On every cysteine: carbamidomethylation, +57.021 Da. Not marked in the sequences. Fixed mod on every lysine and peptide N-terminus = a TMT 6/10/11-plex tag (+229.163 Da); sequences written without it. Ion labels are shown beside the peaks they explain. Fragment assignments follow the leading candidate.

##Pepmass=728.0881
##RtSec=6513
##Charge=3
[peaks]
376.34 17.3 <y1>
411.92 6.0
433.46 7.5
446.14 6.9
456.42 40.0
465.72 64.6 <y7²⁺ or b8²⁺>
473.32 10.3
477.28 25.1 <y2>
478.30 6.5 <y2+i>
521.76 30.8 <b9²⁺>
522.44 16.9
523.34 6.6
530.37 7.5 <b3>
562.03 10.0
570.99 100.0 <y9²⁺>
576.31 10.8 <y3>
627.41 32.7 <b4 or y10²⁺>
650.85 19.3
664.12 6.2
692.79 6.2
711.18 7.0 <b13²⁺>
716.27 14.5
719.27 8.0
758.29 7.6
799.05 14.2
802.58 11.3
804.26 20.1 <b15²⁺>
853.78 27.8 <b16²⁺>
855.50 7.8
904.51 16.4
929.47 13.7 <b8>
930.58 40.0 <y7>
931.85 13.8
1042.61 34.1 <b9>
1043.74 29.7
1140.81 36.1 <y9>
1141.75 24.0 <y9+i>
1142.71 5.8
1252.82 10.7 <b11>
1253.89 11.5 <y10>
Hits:
  AQTPGSSALPLPADAVTK, 99%
Mods: only the fixed ones | Monoisotopic mass: 2181.2411 Da | Error: +0.6 ppm | Intensity explained: 66% | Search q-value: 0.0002 | From protein: Histidine kinase (PAPYR_3615, A0ABQ8UM18) | Location: 1090-1107 | Precursor neutral mass: 2181.242 Da

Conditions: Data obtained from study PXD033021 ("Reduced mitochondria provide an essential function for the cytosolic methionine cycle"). Biological source: Paratrimastix pyriformis. Recorded for this sample: material: cells; tmt channels: differential centrifugation subcellular fractions (LOPIT). For digestion, trypsin was used. The measurements used Orbitrap Fusion as the mass spectrometer and CID for fragmentation. Fragments were measured at unit resolution, so match them within 0.5 m/z.